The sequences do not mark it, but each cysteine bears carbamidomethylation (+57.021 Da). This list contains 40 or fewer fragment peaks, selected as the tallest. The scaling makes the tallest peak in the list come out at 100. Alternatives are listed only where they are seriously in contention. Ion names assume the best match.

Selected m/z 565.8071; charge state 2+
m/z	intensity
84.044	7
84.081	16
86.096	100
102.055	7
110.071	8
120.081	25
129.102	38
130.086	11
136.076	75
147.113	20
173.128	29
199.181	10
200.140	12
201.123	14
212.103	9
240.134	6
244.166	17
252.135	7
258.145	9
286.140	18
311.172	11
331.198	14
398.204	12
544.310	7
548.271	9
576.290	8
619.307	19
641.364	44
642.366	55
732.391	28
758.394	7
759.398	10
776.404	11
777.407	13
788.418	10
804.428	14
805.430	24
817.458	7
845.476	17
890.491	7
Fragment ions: 84.044 (immonium E-H2O); 84.081 (immonium K-NH3); 86.096 (immonium L/I); 102.055 (immonium E); 129.102 (y1-H2O); 130.086 (y1-NH3); 147.113 (y1); 200.140 (y2-H2O); 201.123 (y2-NH3); 258.145 (a3); 286.140 (b3); 548.271 (y5); 619.307 (y6); 732.391 (y7); 845.476 (y8)
Top candidate: N(+0.98)GIILASENAK
Confidence in the match: 99%
PTMs: deamidation on N1 | Elemental formula: C48H83N13O18 | Bond coverage: 5 of 10

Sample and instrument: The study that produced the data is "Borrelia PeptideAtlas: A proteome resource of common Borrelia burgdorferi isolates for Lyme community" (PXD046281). The sample derives from Borreliella burgdorferi. Experimental condition: run type: fraction series; strain: B31-5A4; extract: total proteome, high pH reversed-phase fractionation; fraction: fraction 9.